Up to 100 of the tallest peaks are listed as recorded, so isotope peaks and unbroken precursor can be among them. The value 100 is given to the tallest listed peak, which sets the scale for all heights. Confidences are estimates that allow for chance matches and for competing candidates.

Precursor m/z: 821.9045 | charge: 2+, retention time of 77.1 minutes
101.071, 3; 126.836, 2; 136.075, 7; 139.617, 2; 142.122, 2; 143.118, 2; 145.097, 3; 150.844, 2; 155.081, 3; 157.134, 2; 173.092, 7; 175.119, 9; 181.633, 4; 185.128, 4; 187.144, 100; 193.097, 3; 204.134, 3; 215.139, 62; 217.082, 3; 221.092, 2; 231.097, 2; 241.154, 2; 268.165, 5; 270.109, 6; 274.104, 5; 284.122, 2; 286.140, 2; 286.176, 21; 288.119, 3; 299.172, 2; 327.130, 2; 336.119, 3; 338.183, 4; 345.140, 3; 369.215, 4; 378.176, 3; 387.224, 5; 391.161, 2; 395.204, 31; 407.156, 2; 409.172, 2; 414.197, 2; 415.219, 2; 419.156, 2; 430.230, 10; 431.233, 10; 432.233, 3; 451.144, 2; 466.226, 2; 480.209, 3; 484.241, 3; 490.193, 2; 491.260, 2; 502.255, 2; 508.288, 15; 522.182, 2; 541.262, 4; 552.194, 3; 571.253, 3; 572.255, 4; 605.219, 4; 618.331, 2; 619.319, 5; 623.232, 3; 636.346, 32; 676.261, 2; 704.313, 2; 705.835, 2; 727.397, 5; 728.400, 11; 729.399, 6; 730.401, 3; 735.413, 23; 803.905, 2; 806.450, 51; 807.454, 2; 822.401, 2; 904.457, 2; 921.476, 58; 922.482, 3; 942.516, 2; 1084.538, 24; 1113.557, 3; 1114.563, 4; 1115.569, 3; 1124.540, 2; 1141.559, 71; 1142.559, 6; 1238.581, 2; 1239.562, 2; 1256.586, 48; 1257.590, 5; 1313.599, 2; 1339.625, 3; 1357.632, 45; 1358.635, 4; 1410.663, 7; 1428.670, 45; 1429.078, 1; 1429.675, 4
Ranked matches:
#1 TLATDGYDAVQIGYR, 99%
Formula: C72H111N19O25; Monoisotopic mass: 1641.7999 Da; Matched intensity: 86%; Backbone bonds with an ion: 13 of 14; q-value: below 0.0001; Neutral mass: 1641.794 Da; Residues the ladder does not order: T1-L2
Annotated peaks: Q immonium 101.071, Y immonium 136.075, int. AT-CO 145.097, int. AT-H2O 155.081, int. LA-CO 157.134, int. AT 173.092, y1 175.119, int. LA 185.128, a2 187.144, int. GY-CO 193.097, b2 215.139, int. TD 217.082, int. GY 221.092, b3-H2O 268.165, int. ATD-H2O 270.109, int. TDG 274.104, int. DAV 286.140, b3 286.176, int. ATD 288.119, int. AVQ 299.172, int. DGY 336.119, y2 338.183, int. ATDG 345.140, b4-H2O 369.215, y3-NH3 378.176, b4 387.224, y3 395.204, int. GYDA 407.156, int. DAVQ 414.197, int. DGYD 451.144, b5-H2O 484.241, y4-NH3 491.260, b5 502.255, y4 508.288, b6-H2O 541.262, y5-NH3 619.319, y5 636.346, y13-H2O++ 705.835, y6 735.413, y7 806.450, y7 M+1 807.454, y8-NH3 904.457, y8 921.476, y8 M+1 922.482, y9 1084.538, y10-NH3 1124.540, y10 1141.559, y10 M+1 1142.559, y11-H2O 1238.581, y11-NH3 1239.562, y11 1256.586, y11 M+1 1257.590, y12-H2O 1339.625, y12 1357.632, y12 M+1 1358.635, y13-H2O 1410.663, y13 1428.670, y13 M+1 1429.675

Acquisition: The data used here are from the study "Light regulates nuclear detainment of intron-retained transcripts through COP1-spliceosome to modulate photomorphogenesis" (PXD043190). Sample origin: Arabidopsis thaliana. Experimental condition: genotype: DCS2 overexpression (YFP tag); treatment: immunoprecipitation bait DCS2 (YFP tag). Proteolysis: trypsin. How were the spectra acquired? On Orbitrap Fusion, using HCD.